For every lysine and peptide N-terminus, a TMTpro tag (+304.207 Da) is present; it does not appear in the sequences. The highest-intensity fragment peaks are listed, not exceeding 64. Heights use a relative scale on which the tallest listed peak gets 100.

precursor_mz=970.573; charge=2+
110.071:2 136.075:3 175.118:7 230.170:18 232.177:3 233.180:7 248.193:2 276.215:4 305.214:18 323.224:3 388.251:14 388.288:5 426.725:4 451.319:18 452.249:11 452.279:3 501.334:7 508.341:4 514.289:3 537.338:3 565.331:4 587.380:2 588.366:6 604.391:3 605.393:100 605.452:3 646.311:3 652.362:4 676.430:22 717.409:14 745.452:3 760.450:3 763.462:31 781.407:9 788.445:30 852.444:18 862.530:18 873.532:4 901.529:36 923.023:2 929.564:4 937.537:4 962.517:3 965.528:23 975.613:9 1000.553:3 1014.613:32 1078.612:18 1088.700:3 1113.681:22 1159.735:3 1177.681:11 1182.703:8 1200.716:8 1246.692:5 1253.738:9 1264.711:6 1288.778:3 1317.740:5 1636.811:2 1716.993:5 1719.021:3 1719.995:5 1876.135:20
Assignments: 305.214 tag ion, 451.319 y1+, 452.249 b1+, 501.334 b2-CH4SO+, 508.341 y2+, 537.338 a2+, 565.331 b2+, 587.380 y3-H2O+, 588.366 y3-NH3+, 605.393 y3+, 652.362 b3+, 676.430 y4+, 717.409 b4-CH4SO+, 745.452 y5-H2O+, 763.462 y5+, 781.407 b4+, 788.445 b5-CH4SO+, 852.444 b5+, 862.530 y6+, 901.529 b6-CH4SO+, 937.537 a6+, 965.528 b6+, 975.613 y7+, 1014.613 b7-CH4SO+, 1078.612 b7+, 1088.700 y8+, 1113.681 b8-CH4SO+, 1159.735 y9+, 1177.681 b8+, 1200.716 b9-CH4SO+, 1246.692 b9-H2O+, 1264.711 b9+, 1288.778 y10+, 1317.740 b10-H2O+
Peptide: M(+15.99)LSEALLVSAPGK
Conf.: very strong, 99%
Modified residues: oxidation on M1
Formula: C74[13C]14H152N16[15N]4O25S
Share of listed intensity explained: 76%
Bonds covered: 12 of 12
From protein: Mevalonate kinase (Mvk, Q9R008)
Location: 1-13
Taxon: Mus musculus
Precursor neutral mass: 1939.131 Da
Stretches of unproven order: none

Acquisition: Species: Mus musculus. Experimental condition: strain: C57BL/6J; genotype: wild type; mixed in run: ages 6, 15, 24 and 30 months. Protease used: trypsin. The instrument used was Orbitrap Fusion Lumos.